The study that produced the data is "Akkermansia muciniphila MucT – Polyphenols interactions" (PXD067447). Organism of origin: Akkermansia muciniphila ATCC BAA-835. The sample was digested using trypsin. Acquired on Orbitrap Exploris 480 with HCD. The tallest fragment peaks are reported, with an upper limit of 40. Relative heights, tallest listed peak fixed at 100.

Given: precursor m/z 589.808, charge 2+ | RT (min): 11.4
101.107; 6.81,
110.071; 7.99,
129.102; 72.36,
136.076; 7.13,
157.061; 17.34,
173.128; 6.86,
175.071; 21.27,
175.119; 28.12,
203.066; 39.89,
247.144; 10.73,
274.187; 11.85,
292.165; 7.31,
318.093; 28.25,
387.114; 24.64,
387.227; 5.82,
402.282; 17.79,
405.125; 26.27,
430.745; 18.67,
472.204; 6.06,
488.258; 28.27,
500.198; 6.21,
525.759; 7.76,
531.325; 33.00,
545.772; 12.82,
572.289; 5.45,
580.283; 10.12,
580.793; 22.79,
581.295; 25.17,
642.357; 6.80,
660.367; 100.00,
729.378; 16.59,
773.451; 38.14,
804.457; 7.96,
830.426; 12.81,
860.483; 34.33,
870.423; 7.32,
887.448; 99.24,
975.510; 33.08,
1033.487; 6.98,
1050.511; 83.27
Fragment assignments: 175.12 = y_1 +R | 274.19 = y_2 +V | 729.38 = y_6 | 830.43 = y_7 +T | 887.45 = y_8 +G | 1050.51 = y_9 +Y | 525.76 = y_9^2 | 292.17 = b_2 +KY | 870.42 = y_8-NH3 | 1033.49 = y_9-NH3 | 101.11 = a_1 | 581.30 = p-NH3^2 | 110.07 = H immonium | 136.08 = Y immonium
Peptide: KYGTGNFHVR, high, 99%
Elemental formula: C53H79N17O14
Theoretical neutral mass: 1177.5992 Da
Explained intensity: 34%
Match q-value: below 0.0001